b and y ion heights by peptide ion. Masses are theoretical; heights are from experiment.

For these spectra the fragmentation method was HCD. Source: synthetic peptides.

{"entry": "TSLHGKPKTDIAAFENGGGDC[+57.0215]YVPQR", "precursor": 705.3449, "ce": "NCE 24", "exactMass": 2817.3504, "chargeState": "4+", "MZ": [175.119,200.619,250.153,303.178,400.230,411.700,425.251,439.230,440.914,469.213,496.251,497.724,499.299,526.235,532.951,533.288,554.746,570.965,589.830,589.972,608.979,611.767,624.346,625.349,627.987,660.867,662.362,666.329,699.993,719.672,734.401,774.027,775.043,798.923,807.050,822.393,855.944,884.455,912.966,937.420,941.476,994.441,998.990,1051.463,1079.005,1108.484,1160.537,1210.071], "h": [321,2313,211,274,10000,493,79,302,93,122,97,88,1992,116,80,184,156,223,163,505,128,133,121,383,188,1110,1654,1143,351,456,940,217,100,1290,232,1041,643,483,377,344,436,322,860,272,942,233,873,778], "ion": ["y1","y3(2+)","y4(2+)","y2","y3","y6(2+)","b8(2+)","b4","b13(3+)","y7(2+)","b5","y8(2+)","y4","y9(2+)","b15(3+)","b10(2+)","y10(2+)","b16(3+)","b11(2+)","b17(3+)","b18(3+)","y11(2+)","b6","b12(2+)","b19(3+)","b13(2+)","y5","b20(3+)","y19(3+)","b21(3+)","b14(2+)","b22(3+)","y21(3+)","b15(2+)","b23(3+)","y6","b16(2+)","b17(2+)","b18(2+)","y7","b19(2+)","y8","b20(2+)","y9","b21(2+)","y10","b22(2+)","b23(2+)"]}

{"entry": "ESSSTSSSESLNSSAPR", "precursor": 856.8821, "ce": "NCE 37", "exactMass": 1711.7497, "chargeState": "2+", "MZ": [175.119,217.082,272.172,304.114,343.209,430.241,517.273,631.316,744.400,831.432,960.474,1047.506,1134.539,1221.571,1322.618], "h": [9463,7905,10000,3677,1953,1946,2886,4338,3220,7876,3613,6489,5928,5732,2659], "ion": ["y1","b2","y2","b3","y3","y4","y5","y6","y7","y8","y9","y10","y11","y12","y13"]}

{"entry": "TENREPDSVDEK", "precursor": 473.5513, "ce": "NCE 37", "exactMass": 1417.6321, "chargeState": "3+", "MZ": [147.113,231.098,276.155,391.182,490.251,501.242,577.283,594.778,630.284,659.299,692.310,789.362], "h": [10000,3833,9023,6260,1389,3845,5488,5010,3135,2764,2186,1919], "ion": ["y1","b2","y2","y3","y4","b4","y5","y10(2+)","b5","y11(2+)","y6","y7"]}

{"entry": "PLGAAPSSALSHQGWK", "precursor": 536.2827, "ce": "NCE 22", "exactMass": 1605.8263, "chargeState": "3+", "MZ": [147.113,211.144,268.166,339.203,371.685,390.214,410.240,507.262,518.272,545.288,594.325,599.304,609.317,634.823,637.828,655.331,670.341,698.852,730.868,742.363,752.394,755.394], "h": [633,2330,268,354,296,220,510,369,671,255,525,2069,668,904,187,649,591,10000,319,776,506,2766], "ion": ["y1","b2","b3","b4","y6(2+)","y3","b5","y9(2+)","y4","b12(2+)","b7","y11(2+)","b13(2+)","y12(2+)","b14(2+)","y5","y13(2+)","y14(2+)","b15(2+)","y6","b9","y15(2+)"]}

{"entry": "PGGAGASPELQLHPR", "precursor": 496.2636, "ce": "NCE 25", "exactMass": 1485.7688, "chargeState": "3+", "MZ": [155.081,175.119,205.119,212.103,261.661,272.172,283.140,325.690,340.162,382.232,409.231,411.199,495.280,498.231,522.315,538.796,574.315,602.825,608.309,638.344,650.373,666.855,695.365,724.326,763.457,837.410,892.500,965.469,989.553,1078.553], "h": [3113,854,1302,1333,848,7354,2747,489,558,2847,6768,3027,8667,4185,5571,3623,1714,5732,3247,2075,5630,5474,10000,5781,2798,1086,770,1299,2109,873], "ion": ["b2","y1","y3(2+)","b3","y4(2+)","y2","b4","y5(2+)","b5","y6(2+)","y3","b6","y8(2+)","b7","y4","y9(2+)","y10(2+)","y11(2+)","b13(2+)","y12(2+)","y5","y13(2+)","y14(2+)","b9","y6","b10","y7","b11","y8","b12"]}

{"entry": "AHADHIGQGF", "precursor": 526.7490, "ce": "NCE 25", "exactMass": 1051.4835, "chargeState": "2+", "MZ": [166.086,209.103,223.108,280.140,323.159,351.166,351.670,395.167,408.188,415.699,444.210,491.230,521.272,532.226,645.310,658.331,702.332,773.358,830.390,844.395,887.412,981.454], "h": [5894,8530,1730,1011,168,761,626,387,1188,8501,7886,5811,1293,2908,3662,553,2046,1222,2020,10000,3364,174], "ion": ["y1","b2","y2","b3","b6(2+)","y3","b7(2+)","b4","y4","b8(2+)","b9(2+)","y9(2+)","y5","b5","b6","y6","b7","y7","b8","y8","b9","y9"]}